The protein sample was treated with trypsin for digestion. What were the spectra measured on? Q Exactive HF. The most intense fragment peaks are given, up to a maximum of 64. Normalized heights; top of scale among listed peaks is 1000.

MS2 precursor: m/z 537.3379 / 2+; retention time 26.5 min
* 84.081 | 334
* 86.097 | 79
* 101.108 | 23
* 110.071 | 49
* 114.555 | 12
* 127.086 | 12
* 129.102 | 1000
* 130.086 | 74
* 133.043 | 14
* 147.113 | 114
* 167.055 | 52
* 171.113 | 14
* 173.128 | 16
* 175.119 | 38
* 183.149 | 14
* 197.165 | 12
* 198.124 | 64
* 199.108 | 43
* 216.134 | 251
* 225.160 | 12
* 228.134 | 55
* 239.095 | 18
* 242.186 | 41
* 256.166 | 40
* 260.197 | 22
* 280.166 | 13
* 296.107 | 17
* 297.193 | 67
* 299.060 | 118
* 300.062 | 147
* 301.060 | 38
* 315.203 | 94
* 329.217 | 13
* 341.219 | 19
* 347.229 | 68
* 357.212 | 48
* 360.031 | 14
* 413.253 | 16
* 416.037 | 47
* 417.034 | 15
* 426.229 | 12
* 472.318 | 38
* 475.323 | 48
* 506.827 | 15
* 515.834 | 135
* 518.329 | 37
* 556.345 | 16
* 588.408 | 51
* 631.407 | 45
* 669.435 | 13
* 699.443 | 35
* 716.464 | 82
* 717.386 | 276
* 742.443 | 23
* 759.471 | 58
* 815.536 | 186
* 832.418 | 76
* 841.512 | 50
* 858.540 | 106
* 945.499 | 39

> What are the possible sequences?
SKVQIK[+43.0058]SIK (0.90)

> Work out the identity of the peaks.
147.113 y1; 260.197 y2; 347.229 y3; 518.329 y4; 631.407 y5; 759.471 y6; 858.540 y7; 216.134 b2; 315.203 b3; 556.345 b5; 129.102 y1-18; 130.086 y1-17; 242.186 y2-18; 329.217 y3-18; 742.443 y6-17; 841.512 y7-17; 198.124 b2-18; 199.108 b2-17; 297.193 b3-18; 341.219 VQI internal; 413.253 QIK[+43.0058] internal; 84.081 immonium K-17; 86.097 immonium L/I; 101.108 immonium K

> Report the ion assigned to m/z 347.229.
m/z: 347.229 | Ion: y3 | Description: the last 3 residues (SIK), charge 1+

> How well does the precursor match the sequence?
Calculated m/z 537.3375 implies an error of +0.7 ppm.

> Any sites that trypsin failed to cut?
n = 1; after K2.